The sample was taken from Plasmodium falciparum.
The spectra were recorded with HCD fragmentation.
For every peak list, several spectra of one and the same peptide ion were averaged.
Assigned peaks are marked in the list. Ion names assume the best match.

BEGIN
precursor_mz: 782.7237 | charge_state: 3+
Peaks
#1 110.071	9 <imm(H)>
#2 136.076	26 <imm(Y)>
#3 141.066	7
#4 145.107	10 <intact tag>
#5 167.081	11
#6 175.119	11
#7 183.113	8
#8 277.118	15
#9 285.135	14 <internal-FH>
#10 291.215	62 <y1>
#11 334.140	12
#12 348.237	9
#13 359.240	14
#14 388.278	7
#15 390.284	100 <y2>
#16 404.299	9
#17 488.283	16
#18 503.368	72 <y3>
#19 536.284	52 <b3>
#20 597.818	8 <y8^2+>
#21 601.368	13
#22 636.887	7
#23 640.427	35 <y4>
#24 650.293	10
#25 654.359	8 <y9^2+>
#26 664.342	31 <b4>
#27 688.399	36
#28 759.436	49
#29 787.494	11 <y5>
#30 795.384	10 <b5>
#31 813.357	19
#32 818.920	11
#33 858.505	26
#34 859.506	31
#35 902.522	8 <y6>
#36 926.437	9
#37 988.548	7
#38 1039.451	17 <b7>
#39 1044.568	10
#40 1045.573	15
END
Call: (itraq4)-YLDQMEDLYEDFHIVK(itraq4), confident, 99%
Chemical formula: C102[13C]6H160N22[15N]2O32S | Monoisotopic mass: 2345.1493 Da | Explained intensity: 57%